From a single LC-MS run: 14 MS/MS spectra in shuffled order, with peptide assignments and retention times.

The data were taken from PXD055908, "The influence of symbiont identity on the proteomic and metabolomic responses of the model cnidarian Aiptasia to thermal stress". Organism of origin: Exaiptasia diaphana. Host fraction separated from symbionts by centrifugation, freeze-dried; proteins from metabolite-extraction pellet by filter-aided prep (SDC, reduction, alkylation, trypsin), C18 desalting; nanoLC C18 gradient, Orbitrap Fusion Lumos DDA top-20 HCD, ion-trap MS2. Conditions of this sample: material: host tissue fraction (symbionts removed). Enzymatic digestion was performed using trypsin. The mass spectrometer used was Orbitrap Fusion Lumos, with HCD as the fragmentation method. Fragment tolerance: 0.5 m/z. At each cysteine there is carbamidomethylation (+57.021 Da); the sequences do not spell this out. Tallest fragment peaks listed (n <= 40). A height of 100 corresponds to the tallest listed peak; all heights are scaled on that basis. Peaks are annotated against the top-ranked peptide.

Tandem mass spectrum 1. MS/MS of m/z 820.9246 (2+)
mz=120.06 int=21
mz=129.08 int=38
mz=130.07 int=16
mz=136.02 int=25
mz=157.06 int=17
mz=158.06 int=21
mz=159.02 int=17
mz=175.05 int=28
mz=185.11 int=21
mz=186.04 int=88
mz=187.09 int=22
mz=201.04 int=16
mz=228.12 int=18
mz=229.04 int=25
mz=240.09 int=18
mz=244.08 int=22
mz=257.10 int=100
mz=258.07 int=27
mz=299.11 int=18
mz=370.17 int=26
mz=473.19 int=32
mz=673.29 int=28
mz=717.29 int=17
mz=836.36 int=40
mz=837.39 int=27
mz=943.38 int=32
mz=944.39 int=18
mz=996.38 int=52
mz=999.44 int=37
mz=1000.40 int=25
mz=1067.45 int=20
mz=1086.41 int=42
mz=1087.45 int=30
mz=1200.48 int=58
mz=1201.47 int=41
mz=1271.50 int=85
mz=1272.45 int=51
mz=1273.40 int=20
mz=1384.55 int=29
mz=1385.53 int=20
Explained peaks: immonium Y 136.02, y1-H2O 157.06, a2 or y1-NH3 158.06, y1 175.05, b2 186.04, a3 229.04, b3-NH3 240.09, b3 257.10, b4 370.17, y4 473.19, y6 673.29, y7 836.36, y7 iso1 837.39, y8 999.44, y8 iso1 1000.40, y9 1086.41, y9 iso1 1087.45, y10 1200.48, y10 iso1 1201.47, y11 1271.50, y11 iso1 1272.45, y12 1384.55, y12 iso1 1385.53
Candidates, best first:
1. NAAIANSYYTVAINR (confidence 0.99)
Recorded at 58.4 min

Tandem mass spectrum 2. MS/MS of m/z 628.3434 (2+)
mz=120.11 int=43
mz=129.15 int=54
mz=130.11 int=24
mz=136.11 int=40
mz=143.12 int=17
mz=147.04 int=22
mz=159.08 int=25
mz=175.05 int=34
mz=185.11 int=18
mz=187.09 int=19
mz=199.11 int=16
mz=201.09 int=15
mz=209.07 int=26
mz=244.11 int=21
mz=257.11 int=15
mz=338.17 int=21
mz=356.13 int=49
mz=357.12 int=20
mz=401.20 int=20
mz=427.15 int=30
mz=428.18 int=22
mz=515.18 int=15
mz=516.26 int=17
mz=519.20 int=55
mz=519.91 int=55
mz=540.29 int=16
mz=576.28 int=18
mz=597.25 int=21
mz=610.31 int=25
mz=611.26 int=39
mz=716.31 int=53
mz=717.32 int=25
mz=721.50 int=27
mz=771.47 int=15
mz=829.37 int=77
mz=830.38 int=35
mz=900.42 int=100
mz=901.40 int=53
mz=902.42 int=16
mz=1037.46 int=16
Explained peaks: immonium F 120.11, y1 175.05, b2-H2O 201.09, b3-H2O 338.17, b3 356.13, y3 401.20, b4 427.15, y4 516.26, y9 2+ 519.20, b5 540.29, b6 611.26, y6 716.31, y6 iso1 717.32, y7 829.37, y7 iso1 830.38, y8 900.42, y8 iso1 901.40, y9 1037.46
Candidates, best first:
1. AFHALAEDILR (confidence 0.99)
Recorded at 57.5 min

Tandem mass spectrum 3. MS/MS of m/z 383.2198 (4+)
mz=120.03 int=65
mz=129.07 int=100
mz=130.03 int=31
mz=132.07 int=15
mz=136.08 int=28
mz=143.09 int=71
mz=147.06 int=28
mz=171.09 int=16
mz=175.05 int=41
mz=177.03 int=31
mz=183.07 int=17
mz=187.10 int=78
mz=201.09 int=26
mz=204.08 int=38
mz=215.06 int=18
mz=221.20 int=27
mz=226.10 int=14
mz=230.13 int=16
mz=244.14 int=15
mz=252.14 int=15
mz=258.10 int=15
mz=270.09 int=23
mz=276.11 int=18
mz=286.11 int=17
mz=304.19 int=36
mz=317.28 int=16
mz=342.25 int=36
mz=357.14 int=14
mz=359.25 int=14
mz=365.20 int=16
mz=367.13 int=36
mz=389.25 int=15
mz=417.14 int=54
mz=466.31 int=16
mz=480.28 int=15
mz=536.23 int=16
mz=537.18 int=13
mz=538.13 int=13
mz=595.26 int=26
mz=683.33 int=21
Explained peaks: y1 175.05, b2 230.13, y2-H2O or b5 2+ 286.11, y2 304.19, y3 417.14, y8 2+ 480.28
Candidates, best first:
1. TKELVDKDAIIER (confidence 0.99)
Recorded at 35.2 min

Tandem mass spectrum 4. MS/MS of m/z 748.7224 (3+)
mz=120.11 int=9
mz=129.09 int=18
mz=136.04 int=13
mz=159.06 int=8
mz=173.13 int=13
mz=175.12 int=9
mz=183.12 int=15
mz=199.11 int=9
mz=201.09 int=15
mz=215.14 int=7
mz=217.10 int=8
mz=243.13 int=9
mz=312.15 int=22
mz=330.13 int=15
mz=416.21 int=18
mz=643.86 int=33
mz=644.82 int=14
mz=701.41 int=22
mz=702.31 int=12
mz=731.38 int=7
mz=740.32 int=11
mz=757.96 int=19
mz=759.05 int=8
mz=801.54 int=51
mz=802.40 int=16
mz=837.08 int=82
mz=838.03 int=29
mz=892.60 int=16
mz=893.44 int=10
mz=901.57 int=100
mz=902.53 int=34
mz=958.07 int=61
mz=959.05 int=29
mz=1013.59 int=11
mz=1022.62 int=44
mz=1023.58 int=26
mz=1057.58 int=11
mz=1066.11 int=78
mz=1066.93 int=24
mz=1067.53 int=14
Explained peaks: a2 173.13, y1 175.12, b2-H2O 183.12, b2 201.09, b3-H2O 312.15, b3 330.13, y3 416.21, y11 2+ 643.86, y12 2+ 701.41, y13 2+ 757.96, y14 2+ 801.54, y15 2+ 837.08, y16-H2O 2+ 892.60, y16 2+ 901.57, y17 2+ 958.07, y18-H2O 2+ 1013.59, y18 2+ 1022.62, y19 2+ 1066.11
Candidates, best first:
1. ISELEASIDSLRVENGDLQR (confidence 0.99)
Recorded at 71.0 min

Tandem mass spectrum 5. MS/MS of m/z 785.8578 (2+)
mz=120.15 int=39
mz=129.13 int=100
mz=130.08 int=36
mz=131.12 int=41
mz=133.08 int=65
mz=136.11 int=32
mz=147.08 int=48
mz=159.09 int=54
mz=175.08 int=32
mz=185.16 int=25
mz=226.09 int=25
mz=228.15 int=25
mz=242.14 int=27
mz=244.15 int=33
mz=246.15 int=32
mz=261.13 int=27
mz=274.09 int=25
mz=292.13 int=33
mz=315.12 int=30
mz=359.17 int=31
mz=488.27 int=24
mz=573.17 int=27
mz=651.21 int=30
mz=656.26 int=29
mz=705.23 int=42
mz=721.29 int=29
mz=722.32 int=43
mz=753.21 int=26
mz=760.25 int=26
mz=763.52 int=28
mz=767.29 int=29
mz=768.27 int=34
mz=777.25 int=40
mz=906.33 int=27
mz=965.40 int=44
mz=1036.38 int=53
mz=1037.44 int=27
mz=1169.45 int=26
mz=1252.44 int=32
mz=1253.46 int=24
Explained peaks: y1-H2O 129.13, a2 131.12, immonium Y 136.11, y1 147.08, b2 159.09, y2-H2O 228.15, y2 246.15, y3 359.17, y4 488.27, y5 651.21, y6 722.32, y8 965.40, y9 1036.38, y9 iso1 1037.44, y11 1252.44, y11 iso1 1253.46
Candidates, best first:
1. SACSEANEAYEIVK (confidence 0.99)
Recorded at 51.3 min

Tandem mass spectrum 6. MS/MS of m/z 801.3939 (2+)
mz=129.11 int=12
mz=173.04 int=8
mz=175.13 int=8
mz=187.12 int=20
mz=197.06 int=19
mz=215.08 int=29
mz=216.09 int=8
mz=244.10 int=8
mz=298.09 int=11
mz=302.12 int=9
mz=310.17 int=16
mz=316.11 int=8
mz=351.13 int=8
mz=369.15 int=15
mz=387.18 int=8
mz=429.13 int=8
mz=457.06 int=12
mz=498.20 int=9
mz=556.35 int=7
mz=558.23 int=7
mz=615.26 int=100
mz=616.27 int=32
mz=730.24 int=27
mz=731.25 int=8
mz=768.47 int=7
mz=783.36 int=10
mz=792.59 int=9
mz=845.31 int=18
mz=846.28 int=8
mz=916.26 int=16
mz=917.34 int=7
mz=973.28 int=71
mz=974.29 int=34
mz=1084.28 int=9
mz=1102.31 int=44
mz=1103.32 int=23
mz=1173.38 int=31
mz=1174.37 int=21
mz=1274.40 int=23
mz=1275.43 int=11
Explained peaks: y1 175.13, a2 187.12, b2-H2O 197.06, b2 215.08, b3-H2O 310.17, y3-NH3 316.11, y4-NH3 387.18, b4 429.13, y6 615.26, y6 iso1 616.27, y7 730.24, y7 iso1 731.25, parent-H2O 2+ 792.59, y8 845.31, y8 iso1 846.28, y9 916.26, y9 iso1 917.34, y10 973.28, y10 iso1 974.29, b11 or y11-H2O 1084.28, y11 1102.31, y11 iso1 1103.32, y12 1173.38, y12 iso1 1174.37, y13 1274.40, y13 iso1 1275.43
Candidates, best first:
1. ITITAEGADDPNATGR (confidence 0.99)
Recorded at 42.3 min

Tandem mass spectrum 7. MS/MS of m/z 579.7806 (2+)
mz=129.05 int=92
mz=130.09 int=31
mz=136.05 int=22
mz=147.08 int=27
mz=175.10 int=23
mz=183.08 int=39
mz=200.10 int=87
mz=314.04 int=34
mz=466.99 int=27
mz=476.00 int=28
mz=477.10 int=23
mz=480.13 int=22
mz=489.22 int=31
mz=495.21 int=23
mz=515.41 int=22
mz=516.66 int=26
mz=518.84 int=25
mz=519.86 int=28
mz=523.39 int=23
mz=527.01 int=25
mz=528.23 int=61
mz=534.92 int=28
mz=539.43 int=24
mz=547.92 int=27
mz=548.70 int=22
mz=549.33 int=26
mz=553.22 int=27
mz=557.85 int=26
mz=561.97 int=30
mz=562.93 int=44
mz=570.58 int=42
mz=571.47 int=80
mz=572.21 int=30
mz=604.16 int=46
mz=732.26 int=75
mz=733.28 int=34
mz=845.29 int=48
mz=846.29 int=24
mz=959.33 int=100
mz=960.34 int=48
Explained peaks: y1 175.10, b2-NH3 183.08, b2 200.10, b3 314.04, y8 2+ 480.13, y4 489.22, parent-H2O 2+ 570.58, y5 604.16, y6 732.26, y6 iso1 733.28, y7 845.29, y7 iso1 846.29, y8 959.33, y8 iso1 960.34
Candidates, best first:
1. AQNLQDENAR (confidence 0.99)
Recorded at 16.9 min

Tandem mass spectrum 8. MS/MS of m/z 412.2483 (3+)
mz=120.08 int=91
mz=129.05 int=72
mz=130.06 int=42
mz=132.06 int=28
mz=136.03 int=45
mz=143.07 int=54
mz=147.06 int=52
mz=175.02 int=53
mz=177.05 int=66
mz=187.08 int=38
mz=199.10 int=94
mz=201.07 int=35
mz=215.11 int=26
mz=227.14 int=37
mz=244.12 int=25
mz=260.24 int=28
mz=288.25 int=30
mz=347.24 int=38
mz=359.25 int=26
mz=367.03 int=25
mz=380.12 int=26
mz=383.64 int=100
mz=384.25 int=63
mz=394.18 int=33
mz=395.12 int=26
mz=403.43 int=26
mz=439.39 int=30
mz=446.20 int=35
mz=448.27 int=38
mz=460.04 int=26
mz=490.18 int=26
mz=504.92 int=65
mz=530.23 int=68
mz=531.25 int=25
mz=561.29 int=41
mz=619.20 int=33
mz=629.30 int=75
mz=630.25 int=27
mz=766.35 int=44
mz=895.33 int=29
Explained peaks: y1 175.02, a2 199.10, b2 227.14, y2 288.25, y6 2+ 383.64, y7 2+ 448.27, y8 2+ 504.92, y4 530.23, y4 iso1 531.25, y9 2+ 561.29, y5 629.30, y5 iso1 630.25, y6 766.35, y7 895.33
Candidates, best first:
1. LLLEHVNQLR (confidence 0.99)
Recorded at 47.9 min

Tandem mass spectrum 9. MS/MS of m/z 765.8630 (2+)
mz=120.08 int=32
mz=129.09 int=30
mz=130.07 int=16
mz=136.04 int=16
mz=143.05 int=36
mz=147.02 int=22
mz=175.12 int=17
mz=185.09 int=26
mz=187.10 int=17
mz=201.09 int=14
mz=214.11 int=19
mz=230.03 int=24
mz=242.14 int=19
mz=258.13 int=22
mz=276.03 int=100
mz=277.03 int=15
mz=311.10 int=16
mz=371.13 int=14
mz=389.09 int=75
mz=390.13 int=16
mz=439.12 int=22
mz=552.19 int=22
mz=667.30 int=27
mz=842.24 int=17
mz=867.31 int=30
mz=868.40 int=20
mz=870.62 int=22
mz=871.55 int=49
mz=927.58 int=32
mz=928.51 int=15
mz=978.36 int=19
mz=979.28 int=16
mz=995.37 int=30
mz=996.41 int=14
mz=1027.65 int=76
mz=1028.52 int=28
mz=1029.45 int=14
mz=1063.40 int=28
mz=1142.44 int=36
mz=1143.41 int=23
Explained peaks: immonium F 120.08, y1-H2O 129.09, immonium Y 136.04, y1 147.02, y2-H2O or b2-H2O 258.13, y2 276.03, b3-H2O 371.13, b3 389.09, b3 iso1 390.13, y3 439.12, y4 552.19, y5 667.30, y7 867.31, y7 iso1 868.40, y8-NH3 978.36, y8 995.37, y8 iso1 996.41, y9 1142.44, y9 iso1 1143.41
Candidates, best first:
1. CDLFQTVDLYEK (confidence 0.99)
Recorded at 74.7 min

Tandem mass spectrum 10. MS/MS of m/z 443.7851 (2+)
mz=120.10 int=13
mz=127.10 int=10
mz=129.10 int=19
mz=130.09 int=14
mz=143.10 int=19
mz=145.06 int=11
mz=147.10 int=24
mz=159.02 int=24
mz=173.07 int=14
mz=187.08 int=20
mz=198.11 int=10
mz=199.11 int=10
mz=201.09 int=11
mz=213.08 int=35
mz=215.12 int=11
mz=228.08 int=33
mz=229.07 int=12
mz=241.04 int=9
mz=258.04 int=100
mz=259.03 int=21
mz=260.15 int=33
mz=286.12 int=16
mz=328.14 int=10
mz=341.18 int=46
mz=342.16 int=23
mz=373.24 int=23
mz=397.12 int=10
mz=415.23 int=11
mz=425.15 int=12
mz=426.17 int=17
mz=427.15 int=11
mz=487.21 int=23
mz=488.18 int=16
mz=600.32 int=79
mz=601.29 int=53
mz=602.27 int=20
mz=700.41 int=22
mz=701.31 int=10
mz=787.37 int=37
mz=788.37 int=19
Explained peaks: y1-H2O 129.10, y1 147.10, a2 159.02, b2 187.08, a3 258.04, y2 260.15, b3 286.12, y3 373.24, y6 700.41, y6 iso1 701.31, y7 787.37, y7 iso1 788.37
Candidates, best first:
1. VSVLDLIK (confidence 0.99)
Recorded at 74.6 min

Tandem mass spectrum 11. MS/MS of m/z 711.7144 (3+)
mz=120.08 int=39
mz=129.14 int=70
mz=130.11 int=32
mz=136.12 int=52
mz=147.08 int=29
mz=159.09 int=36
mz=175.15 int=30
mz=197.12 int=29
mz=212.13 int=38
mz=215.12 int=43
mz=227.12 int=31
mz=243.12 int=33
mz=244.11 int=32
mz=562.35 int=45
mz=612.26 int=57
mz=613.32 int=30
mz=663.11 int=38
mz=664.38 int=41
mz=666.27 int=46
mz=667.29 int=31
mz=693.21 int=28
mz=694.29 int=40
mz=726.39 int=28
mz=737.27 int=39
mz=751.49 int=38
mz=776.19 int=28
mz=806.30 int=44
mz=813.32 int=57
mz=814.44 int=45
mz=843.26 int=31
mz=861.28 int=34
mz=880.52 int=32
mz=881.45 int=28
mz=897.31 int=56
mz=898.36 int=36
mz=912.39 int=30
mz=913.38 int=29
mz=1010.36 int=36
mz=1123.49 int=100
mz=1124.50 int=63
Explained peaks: y1 175.15, b2-H2O 197.12, b2 215.12, y11 2+ 562.35, y6 612.26, y6 iso1 613.32, b7 666.27, y7 726.39, b8 737.27, y8 813.32, b9 897.31, b9 iso1 898.36, y9 912.39, b10 1010.36, y11 1123.49, y11 iso1 1124.50
Candidates, best first:
1. TLHSGAVACIPNVSNPVAVAR (confidence 0.99)
Recorded at 57.9 min

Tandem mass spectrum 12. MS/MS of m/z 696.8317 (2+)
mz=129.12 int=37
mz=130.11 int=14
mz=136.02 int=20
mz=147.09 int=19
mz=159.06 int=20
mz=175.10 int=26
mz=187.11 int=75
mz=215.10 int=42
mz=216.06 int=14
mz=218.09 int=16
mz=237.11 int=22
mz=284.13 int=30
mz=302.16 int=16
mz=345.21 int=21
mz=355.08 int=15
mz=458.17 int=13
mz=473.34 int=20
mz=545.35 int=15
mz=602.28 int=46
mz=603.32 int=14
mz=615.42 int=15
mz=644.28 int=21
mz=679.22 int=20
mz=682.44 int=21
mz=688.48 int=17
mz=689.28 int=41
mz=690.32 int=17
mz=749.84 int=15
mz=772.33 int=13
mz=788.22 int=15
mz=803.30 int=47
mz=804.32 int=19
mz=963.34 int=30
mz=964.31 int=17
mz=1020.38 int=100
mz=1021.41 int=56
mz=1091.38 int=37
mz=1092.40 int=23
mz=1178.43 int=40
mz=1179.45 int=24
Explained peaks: y1 175.10, a2 187.11, b2 215.10, b3-H2O 284.13, b3 302.16, y3 or y7 2+ 345.21, b4-H2O 355.08, y4 458.17, y9-H2O 2+ 473.34, y5 545.35, y6 602.28, y6 iso1 603.32, y7 689.28, y7 iso1 690.32, y8 803.30, y8 iso1 804.32, y9 963.34, y9 iso1 964.31, y10 1020.38, y10 iso1 1021.41, y11 1091.38, y11 iso1 1092.40, y12 1178.43, y12 iso1 1179.45
Candidates, best first:
1. DVSAGCNSGSLGIR (confidence 0.99)
Recorded at 41.3 min

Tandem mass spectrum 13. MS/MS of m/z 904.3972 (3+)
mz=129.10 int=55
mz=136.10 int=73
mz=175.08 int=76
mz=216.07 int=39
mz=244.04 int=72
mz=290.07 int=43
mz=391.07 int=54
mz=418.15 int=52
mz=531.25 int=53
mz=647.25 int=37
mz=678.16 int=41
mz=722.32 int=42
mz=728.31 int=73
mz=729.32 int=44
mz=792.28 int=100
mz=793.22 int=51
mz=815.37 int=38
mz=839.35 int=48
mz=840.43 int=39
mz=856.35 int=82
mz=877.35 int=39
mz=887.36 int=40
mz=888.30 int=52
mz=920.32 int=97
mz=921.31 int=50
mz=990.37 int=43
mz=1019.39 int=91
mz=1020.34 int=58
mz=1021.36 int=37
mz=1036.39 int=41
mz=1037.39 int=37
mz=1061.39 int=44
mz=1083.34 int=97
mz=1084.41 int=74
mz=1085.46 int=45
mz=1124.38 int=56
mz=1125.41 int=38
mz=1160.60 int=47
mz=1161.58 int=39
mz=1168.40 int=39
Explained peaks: immonium Y 136.10, y1 175.08, a2 216.07, b2 244.04, y2 290.07, b3 391.07, y3 418.15, y4 531.25, y5 678.16, b12 2+ or b6 722.32, y6 792.28, y6 iso1 793.22, y7 920.32, y7 iso1 921.31, y8 1083.34, y8 iso1 1084.41, b10 1168.40
Candidates, best first:
1. NEM(+15.99)PPHVFSICDNAYQNM(+15.99)LQDR (confidence 0.99)
Recorded at 61.8 min

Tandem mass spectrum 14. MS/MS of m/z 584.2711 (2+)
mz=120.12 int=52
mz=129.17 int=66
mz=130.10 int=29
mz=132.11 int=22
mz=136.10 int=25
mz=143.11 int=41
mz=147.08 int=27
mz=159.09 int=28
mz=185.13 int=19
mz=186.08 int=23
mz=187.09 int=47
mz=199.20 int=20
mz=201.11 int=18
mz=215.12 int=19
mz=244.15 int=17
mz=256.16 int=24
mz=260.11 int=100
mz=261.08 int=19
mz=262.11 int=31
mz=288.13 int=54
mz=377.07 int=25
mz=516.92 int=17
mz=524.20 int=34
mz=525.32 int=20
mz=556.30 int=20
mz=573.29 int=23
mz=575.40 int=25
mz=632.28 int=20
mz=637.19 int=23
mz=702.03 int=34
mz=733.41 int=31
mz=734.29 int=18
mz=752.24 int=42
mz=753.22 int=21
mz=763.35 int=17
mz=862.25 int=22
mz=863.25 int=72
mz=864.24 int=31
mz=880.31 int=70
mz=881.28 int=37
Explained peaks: immonium F 120.12, y1 147.08, immonium W 159.09, y2-H2O 244.15, a2 260.11, y2 262.11, b2 288.13, y3 377.07, y4 524.20, parent-H2O 2+ 575.40, y5 637.19, y6 752.24, y6 iso1 753.22, a6 763.35, y7 880.31, y7 iso1 881.28
Candidates, best first:
1. TWQDIFDDK (confidence 0.99)
Recorded at 68.5 min